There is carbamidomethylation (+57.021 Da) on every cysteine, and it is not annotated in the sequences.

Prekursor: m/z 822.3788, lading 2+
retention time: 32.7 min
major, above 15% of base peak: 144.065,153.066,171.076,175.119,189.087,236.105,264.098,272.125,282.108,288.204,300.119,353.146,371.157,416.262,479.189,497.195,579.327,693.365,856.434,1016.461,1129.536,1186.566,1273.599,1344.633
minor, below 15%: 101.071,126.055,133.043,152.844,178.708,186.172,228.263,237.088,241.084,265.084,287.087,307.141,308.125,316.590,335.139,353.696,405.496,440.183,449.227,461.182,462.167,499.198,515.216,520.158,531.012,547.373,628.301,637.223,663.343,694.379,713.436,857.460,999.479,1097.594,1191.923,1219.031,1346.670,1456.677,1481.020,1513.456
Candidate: [Acetyl]-EQASGLCYNYQIR, 0.99
Formula: C70H106N20O24S
Theoretical neutral mass: 1642.7410 Da
Error: +1.3 ppm
Bonds covered: 11 of 12
Protein match: Mucin-5AC (MUC5AC, P98088)
Protein positions: 1460-1472
Neutral mass: 1642.743 Da
Fragment matches: 101.071 immonium Q, 133.043 immonium C(cam), 144.065 a1, 175.119 y1, 272.125 a2, 282.108 b2-H2O, 288.204 y2, 300.119 b2, 353.146 b3-H2O, 371.157 b3, 416.262 y3, 440.183 b4-H2O, 497.195 b5-H2O, 515.216 b5, 579.327 y4, 628.301 b6, 693.365 y5, 856.434 y6, 1016.461 y7, 1129.536 y8, 1186.566 y9, 1273.599 y10, 1344.633 y11

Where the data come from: The biological material was derived from Homo sapiens. Protein digestion was performed with trypsin. The data were collected using HCD fragmentation.